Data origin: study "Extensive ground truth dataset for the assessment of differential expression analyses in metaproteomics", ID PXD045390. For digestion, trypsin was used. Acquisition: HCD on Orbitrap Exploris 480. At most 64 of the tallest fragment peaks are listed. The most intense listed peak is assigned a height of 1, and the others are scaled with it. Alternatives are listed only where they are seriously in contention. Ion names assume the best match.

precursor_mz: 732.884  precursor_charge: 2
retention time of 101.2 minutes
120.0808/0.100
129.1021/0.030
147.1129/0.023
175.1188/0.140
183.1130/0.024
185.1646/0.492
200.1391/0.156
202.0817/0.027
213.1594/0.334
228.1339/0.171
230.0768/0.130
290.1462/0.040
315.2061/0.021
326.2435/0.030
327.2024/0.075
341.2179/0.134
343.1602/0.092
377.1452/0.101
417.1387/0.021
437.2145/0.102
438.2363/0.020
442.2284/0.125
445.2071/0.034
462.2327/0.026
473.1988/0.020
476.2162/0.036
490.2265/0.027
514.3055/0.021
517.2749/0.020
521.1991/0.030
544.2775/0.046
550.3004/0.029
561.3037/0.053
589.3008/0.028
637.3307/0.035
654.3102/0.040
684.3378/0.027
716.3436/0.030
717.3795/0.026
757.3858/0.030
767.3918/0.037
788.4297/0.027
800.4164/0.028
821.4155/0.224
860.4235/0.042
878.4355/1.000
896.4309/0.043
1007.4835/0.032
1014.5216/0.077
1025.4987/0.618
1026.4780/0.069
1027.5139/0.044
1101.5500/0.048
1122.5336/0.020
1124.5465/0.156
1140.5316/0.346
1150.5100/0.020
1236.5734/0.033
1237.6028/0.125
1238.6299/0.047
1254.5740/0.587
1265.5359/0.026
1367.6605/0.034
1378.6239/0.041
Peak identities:
- y1 +K, 147.1129
- y4 +AGY, 438.2363
- y6 +SE, 654.3102
- y7 +L, 767.3918
- y8 +E, 896.4309
- y10 +VE, 1124.5465
- b2 +NL, 228.1339
- b3 +L, 341.2179
- y1-H2O, 129.1021
- y8-H2O, 878.4355
- a2, 200.1391
- internal-LLV, 326.2435
Match: NLLVEELSEAGYK
Assignment confidence: near certain
Next best: -
Formula: C65H105N15O23; Calculated mass: 1463.7508 Da; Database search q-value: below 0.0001
Likely co-fragmented peptide: VLNDFGSPSIFDR (2+, m/z 733.87): y1 175.1188, b2 213.1594, y2 290.1462, b3 327.2024, y3 437.2145, b4 442.2284, y4 550.3004, b5 589.3008, y5 637.3307, y7 821.4155, y9 1025.4987, y10 1140.5316, y11 1254.5740, y12 1367.6605